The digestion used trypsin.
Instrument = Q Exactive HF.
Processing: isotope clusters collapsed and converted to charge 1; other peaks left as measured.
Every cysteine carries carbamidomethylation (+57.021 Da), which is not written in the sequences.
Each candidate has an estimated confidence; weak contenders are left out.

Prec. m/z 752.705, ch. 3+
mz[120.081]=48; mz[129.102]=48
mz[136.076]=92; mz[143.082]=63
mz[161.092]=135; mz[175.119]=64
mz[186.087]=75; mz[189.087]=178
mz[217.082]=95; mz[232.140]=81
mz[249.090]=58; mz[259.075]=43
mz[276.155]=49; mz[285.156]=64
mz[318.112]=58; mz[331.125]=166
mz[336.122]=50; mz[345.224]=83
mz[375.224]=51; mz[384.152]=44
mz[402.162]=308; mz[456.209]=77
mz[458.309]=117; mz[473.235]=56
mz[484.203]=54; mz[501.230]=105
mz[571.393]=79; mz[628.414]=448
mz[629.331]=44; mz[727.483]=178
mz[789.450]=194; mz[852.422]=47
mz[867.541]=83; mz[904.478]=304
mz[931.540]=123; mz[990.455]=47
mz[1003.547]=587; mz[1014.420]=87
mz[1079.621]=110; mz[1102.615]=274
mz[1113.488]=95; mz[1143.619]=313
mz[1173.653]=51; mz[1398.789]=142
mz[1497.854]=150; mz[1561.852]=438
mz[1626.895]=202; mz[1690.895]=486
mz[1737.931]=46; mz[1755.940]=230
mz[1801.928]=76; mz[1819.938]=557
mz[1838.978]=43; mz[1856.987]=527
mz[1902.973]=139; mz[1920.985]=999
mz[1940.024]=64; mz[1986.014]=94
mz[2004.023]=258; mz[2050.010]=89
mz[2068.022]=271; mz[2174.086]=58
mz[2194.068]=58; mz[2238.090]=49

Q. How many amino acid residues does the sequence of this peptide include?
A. Length: 20 residues.

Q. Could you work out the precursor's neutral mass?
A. Take the m/z, subtract 1.00728, multiply what remains by 3, and you get 2255.093 Da.

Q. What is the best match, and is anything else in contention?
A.
1. TSM[Oxidation]TEEYRVPDGM[Oxidation]VGLIIGR [0.99]

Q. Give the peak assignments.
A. 175.119 (y1), 232.140 (y2), 345.224 (y3), 458.309 (y4), 571.393 (y5), 628.414 (y6), 727.483 (y7), 931.540 (y9), 1143.619 (y11), 1398.789 (y13), 1561.852 (y14), 1690.895 (y15), 1819.938 (y16), 1920.985 (y17), 2068.022 (y18), 189.087 (b2), 336.122 (b3), 1014.420 (b8), 1113.488 (b9), 867.541 (y9-CH4SO), 1079.621 (y11-CH4SO), 1497.854 (y14-CH4SO), 1626.895 (y15-CH4SO), 1755.940 (y16-CH4SO), 1801.928 (y16-H2O), 1856.987 (y17-CH4SO), 1902.973 (y17-H2O), 2004.023 (y18-CH4SO), 2050.010 (y18-H2O), 318.112 (b3-H2O), 161.092 (a2), 249.090 (internal-M[Oxidation]T), 136.076 (immonium Y)

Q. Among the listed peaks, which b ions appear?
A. b2, b3, b8 and b9.